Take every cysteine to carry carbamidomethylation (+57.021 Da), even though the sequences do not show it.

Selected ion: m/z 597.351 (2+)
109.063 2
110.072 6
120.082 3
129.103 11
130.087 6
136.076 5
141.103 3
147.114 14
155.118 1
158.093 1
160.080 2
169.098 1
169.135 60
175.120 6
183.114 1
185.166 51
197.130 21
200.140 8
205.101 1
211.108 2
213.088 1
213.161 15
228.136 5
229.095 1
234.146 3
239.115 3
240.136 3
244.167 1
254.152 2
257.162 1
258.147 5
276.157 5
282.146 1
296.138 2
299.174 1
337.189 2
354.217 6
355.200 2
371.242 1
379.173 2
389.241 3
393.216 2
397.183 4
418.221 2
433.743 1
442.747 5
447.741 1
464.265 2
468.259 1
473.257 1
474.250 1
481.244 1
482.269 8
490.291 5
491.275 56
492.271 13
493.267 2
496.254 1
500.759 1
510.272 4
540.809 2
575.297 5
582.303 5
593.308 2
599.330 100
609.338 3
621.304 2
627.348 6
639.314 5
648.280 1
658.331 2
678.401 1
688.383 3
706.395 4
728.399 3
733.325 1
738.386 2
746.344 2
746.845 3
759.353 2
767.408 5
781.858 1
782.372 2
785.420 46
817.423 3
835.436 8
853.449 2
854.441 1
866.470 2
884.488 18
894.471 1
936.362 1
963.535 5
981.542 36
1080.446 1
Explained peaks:
  147.114 y1+ +K
  276.157 y2+ +E
  389.241 y3+ +L
  490.291 y4+ +T
  627.348 y5+ +H
  728.399 y6+ +T
  785.420 y7+ +G
  393.216 y7++
  884.488 y8+ +V
  442.747 y8++
  981.542 y9+ +P
  491.275 y9++
  540.809 y10++ +V
  213.161 b2+ +IV
  129.103 y1-H2O+
  130.087 y1-NH3+
  258.147 y2-H2O+
  609.338 y5-H2O+
  767.408 y7-H2O+
  433.743 y8-H2O++
  963.535 y9-H2O+
  482.269 y9-H2O++
  185.166 a2+
  169.135 internal VP-CO
  197.130 internal VP
  239.115 internal TH
  254.152 internal PVG
  296.138 internal GTH
  355.200 internal PVGT
  397.183 internal GTHT
  481.244 internal HTLE
  593.308 internal PVGTHT
  110.072 Imm-H
Candidates, best first:
- IVPVGTHTLEK [confident, 99%]
Modifications: none; Source protein: Ubiquinone biosynthesis O-methyltransferase, mitochondrial (COQ3, O93995); Organism: Candida albicans; Observed mass: 1192.687 Da

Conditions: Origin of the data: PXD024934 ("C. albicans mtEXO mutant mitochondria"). Derived from Candida albicans. Sample details: material: isolated mitochondria; extract: FASP trypsin digest. Digestion was done with trypsin. Note that the data were acquired on LTQ Orbitrap Elite with HCD fragmentation.